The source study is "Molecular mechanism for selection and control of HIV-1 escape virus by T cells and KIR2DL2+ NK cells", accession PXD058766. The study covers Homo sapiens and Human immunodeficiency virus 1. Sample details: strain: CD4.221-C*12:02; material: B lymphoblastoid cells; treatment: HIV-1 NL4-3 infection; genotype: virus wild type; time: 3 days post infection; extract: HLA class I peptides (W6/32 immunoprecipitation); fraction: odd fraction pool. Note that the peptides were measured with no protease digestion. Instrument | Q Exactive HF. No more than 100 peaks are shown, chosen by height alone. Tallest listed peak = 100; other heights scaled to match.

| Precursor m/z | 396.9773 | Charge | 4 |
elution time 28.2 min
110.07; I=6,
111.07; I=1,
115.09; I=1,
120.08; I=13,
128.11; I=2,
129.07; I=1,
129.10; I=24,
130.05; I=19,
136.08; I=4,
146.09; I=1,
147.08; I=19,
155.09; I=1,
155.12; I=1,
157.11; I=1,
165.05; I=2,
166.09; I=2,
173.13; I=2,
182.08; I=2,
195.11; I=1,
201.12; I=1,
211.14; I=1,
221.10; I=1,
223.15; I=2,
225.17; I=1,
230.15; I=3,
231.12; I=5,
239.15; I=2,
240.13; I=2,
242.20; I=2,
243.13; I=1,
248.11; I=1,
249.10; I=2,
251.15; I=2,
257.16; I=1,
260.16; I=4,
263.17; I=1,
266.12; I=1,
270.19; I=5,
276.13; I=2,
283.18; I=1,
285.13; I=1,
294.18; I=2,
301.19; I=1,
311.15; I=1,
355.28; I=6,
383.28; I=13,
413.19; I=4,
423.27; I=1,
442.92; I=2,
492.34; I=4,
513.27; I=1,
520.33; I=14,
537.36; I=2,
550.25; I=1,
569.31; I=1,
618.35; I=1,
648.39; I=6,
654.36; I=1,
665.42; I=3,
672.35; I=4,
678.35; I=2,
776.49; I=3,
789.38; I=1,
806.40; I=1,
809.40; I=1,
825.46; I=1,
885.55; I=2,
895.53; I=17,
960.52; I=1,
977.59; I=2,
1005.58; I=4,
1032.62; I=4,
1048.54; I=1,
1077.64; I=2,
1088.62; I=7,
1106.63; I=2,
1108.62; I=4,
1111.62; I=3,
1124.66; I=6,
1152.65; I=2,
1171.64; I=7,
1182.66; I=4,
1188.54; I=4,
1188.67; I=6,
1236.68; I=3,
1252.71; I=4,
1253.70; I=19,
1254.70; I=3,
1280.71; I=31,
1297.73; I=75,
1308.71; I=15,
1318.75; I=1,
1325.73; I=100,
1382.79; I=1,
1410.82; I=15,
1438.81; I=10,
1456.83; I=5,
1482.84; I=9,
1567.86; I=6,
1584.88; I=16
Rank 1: RLIHQKHFQHIQ 99%
PTMs: none; Precursor mass error: +0.2 ppm; Share of listed intensity explained: 65%; Bond coverage: 9 of 11; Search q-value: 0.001
Peak identities: 147.08 y(1)+, 260.16 y(2)+, 672.35 y(5)+, 809.40 y(6)+, 270.19 b(2)+, 383.28 b(3)+, 520.33 b(4)+, 648.39 b(5)+, 776.49 b(6)+, 1188.67 b(9)+, 1325.73 b(10)+, 1438.81 b(11)+, 129.07 y(1)-H2O+, 130.05 y(1)-NH3+, 243.13 y(2)-NH3+, 895.53 b(7)-H2O+, 1171.64 b(9)-NH3+, 1308.71 b(10)-NH3+, 654.36 b(10)-H2O++, 242.20 a(2)+, 355.28 a(3)+, 492.34 a(4)+, 1297.73 a(10)+, 1410.82 a(11)+, 1584.88 parent+, 223.15 int(IH-CO), 251.15 int(IH), 257.16 int(QK), 266.12 int(HQ), 276.13 int(FQ), 285.13 int(HF), 413.19 int(HFQ), 550.25 int(HFQH), 110.07 imm(H), 120.08 imm(F), 111.07 imm(H) isotope